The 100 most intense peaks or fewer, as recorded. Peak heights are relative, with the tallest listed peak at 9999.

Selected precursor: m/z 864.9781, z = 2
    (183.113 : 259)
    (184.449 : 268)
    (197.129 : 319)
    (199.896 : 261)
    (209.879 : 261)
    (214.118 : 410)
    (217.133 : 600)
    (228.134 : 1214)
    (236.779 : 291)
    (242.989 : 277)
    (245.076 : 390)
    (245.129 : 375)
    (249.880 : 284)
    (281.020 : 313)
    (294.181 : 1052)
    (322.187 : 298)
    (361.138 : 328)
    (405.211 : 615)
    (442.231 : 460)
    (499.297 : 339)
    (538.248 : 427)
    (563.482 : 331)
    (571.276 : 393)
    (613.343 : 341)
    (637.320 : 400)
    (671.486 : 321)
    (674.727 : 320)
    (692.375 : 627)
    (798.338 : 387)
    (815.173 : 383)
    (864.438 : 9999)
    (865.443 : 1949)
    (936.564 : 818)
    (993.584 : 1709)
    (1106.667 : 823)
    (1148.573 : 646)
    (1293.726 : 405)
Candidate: TIFNM[+15.9949]LGPIINPAGVR
Match probability: 0.90
Alternatives: none
Modified residues: oxidation on M5; Monoisotopic mass: 1727.9393 Da; Error: +1.4 ppm; Explained intensity: 19%; Bonds covered: 5 of 15; Neutral mass: 1727.942 Da; Order taken from the database: T1-M5, P8-I10, P12-R16
Fragment matches: y5 (499.297) | y6 (613.343) | y9 (936.564) | y10 (993.584) | y11 (1106.667) | b2-18 (197.129) | internal AGV (228.134)

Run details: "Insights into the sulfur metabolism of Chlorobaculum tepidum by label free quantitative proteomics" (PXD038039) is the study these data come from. The sample is from Chlorobaculum tepidum TLS. Conditions of this sample: material: whole cell lysate; time: 40 hours post incubation. Proteins were digested with trypsin. The fragments were produced by HCD.